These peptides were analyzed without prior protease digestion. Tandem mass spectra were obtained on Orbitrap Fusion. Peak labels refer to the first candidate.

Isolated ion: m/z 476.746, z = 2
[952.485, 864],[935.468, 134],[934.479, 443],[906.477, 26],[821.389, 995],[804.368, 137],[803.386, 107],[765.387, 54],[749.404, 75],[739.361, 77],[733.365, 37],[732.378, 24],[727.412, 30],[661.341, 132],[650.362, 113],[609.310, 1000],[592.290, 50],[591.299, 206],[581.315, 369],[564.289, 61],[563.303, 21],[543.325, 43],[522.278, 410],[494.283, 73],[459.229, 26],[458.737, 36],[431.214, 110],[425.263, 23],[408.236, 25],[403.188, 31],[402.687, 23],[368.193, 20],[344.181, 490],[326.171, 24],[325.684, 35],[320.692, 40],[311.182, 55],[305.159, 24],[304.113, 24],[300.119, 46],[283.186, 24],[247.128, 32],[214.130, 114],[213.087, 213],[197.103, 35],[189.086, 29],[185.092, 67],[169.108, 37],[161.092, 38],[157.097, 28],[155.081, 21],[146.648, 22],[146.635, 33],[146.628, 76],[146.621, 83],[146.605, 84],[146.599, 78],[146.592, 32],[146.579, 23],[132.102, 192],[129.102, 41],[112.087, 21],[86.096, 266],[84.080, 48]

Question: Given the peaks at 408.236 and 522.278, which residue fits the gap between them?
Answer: The difference is 114.042, which corresponds to asparagine (N), residue mass 114.043.

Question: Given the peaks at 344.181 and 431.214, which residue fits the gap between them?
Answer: A residue mass of 87.032, that of serine (S), matches the observed gap of 87.033.

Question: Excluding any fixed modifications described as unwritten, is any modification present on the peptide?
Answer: No reportable modification.

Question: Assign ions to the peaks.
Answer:
- y1, 132.102
- y2, 247.128
- y3, 344.181
- y4, 431.214
- y7, 739.361
- b2, 214.130
- b3, 311.182
- b4, 408.236
- b5, 522.278
- b6, 609.310
- b6 2+, 305.159
- b8, 821.389
- y3-H2O, 326.171
- b2-NH3, 197.103
- b6-H2O, 591.299
- b8-H2O, 803.386
- b8-NH3, 804.368
- b8-NH3 2+, 402.687
- a3, 283.186
- a5, 494.283
- a6, 581.315
- p, 952.485
- internal-GP, 155.081
- internal-SP-CO, 157.097
- internal-SP, 185.092
- internal-PD, 213.087
- internal-SPD, 300.119
- immonium L/I, 86.096
- immonium R-NH3, 112.087

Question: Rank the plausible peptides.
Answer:
  RGPPNSPDL (prob. 0.99)